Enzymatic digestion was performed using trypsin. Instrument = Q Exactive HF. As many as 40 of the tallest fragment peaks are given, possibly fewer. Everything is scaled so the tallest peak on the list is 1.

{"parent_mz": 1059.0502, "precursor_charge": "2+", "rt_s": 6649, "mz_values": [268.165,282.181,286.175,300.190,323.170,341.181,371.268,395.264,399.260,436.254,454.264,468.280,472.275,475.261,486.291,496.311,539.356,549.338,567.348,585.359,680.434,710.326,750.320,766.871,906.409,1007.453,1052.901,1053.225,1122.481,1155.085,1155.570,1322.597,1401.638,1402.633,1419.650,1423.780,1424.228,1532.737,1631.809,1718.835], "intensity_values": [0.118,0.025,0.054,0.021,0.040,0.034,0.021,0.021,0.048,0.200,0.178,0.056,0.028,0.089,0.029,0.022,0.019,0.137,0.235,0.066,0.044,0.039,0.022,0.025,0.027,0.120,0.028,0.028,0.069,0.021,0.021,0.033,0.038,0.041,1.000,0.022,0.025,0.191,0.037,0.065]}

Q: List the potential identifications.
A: ATIISVIPSIDTGVC(cam)DAQTR
Match confidence: 99%

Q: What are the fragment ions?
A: 475.26 is y4, 750.32 is y6, 906.41 is y8, 1007.45 is y9, 1122.48 is y10, 1322.60 is y12, 1419.65 is y13, 710.33 is y13(2+), 1532.74 is y14, 766.87 is y14(2+), 1631.81 is y15, 1718.84 is y16, 286.18 is b3, 399.26 is b4, 486.29 is b5, 585.36 is b6, 1401.64 is y13-18, 1402.63 is y13-17, 268.17 is b3-18, 468.28 is b5-18, 567.35 is b6-18, 680.43 is b7-18, 282.18 is int. ISV-18, 300.19 is int. ISV

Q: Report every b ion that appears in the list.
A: b3, b4, b5 and b6.